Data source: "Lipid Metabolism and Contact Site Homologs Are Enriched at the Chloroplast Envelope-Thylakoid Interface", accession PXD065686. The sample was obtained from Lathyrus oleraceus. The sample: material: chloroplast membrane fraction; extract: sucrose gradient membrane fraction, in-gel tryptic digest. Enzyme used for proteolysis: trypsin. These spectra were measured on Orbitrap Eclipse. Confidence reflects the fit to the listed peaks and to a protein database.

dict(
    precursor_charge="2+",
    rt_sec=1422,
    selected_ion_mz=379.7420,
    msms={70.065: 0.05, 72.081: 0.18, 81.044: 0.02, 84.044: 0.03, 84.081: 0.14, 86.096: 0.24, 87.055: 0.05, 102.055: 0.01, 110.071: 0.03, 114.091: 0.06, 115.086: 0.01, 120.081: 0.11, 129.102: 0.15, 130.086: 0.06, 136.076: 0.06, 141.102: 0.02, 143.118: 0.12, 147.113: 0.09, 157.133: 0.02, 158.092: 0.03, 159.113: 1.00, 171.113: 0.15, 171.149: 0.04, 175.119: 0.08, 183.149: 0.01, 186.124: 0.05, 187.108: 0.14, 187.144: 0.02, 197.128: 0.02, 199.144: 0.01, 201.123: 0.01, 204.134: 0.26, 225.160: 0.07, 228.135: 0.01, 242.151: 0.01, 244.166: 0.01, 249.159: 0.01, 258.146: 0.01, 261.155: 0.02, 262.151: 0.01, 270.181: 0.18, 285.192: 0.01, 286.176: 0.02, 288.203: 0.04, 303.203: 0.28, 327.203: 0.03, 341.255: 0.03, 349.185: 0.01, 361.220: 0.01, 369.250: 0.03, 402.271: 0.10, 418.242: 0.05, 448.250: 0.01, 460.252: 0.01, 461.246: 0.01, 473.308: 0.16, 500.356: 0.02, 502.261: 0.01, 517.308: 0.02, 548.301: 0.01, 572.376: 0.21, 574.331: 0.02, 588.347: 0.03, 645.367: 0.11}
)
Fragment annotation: 72.081 is imm. V, 84.081 is imm. K-NH3, 129.102 is y1-H2O, 130.086 is y1-NH3, 143.118 is internal-VA-CO, 147.113 is y1, 159.113 is a2, 171.113 is internal-VA, 171.149 is internal-VV-CO, 186.124 is y2-H2O, 187.108 is b2, 199.144 is internal-VV, 204.134 is y2, 270.181 is internal-VVA, 285.192 is y3-H2O, 286.176 is b3, 303.203 is y3, 327.203 is internal-AVVG, 369.250 is internal-VVAV, 402.271 is y4, 473.308 is y5, 572.376 is y6
Suggested sequence: SVVAVVGK (high, 99%)
Theoretical neutral mass: 757.4698 Da | Precursor mass error: -0.5 ppm | Matched intensity: 70% | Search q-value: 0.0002 | Source protein: TraB domain-containing protein (KIW84_075346, A0A9D5A1T1) | Protein positions: 358-365 | Measured neutral mass: 757.469 Da | Order not fixed by the main ion series: S1-V2